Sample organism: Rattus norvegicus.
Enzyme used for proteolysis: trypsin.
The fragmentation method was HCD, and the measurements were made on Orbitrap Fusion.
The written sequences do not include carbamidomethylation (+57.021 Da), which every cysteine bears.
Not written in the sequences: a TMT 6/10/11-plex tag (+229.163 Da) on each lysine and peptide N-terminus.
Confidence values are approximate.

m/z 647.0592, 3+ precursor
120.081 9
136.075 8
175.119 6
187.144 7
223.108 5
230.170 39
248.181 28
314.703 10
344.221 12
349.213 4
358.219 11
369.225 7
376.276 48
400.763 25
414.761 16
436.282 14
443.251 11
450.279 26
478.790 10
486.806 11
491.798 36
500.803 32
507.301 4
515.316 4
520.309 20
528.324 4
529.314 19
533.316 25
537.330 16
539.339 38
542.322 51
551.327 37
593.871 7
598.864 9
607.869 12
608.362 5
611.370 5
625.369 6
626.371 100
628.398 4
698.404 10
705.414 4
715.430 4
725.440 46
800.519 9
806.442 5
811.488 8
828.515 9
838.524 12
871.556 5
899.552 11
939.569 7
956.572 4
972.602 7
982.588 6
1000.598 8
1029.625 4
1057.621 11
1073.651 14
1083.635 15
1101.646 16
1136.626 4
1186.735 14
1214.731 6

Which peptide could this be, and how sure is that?
RLESIATTLVSYK - 99%

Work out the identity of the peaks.
136.075 imm(Y) | 230.170 intact tag | 314.703 b3^2+ | 349.213 b4-H2O^2+ | 358.219 b4^2+ | 376.276 y1 | 414.761 b5^2+ | 443.251 internal LESI | 450.279 b6^2+ | 491.798 b7-H2O^2+ | 500.803 b7^2+ | 539.339 y2 | 542.322 b8-H2O^2+ | 551.327 b8^2+ | 598.864 b9-H2O^2+ | 607.869 b9^2+ | 608.362 y3-H2O | 611.370 b3-NH3 | 626.371 y3 | 628.398 b3 | 698.404 b4-NH3 | 715.430 b4 | 725.440 y4 | 800.519 a5 | 811.488 b5-NH3 | 828.515 b5 | 838.524 y5 | 871.556 a6 | 899.552 b6 | 939.569 y6 | 972.602 a7 | 982.588 b7-H2O | 1000.598 b7 | 1073.651 a8 | 1083.635 b8-H2O | 1101.646 b8 | 1186.735 a9 | 1214.731 b9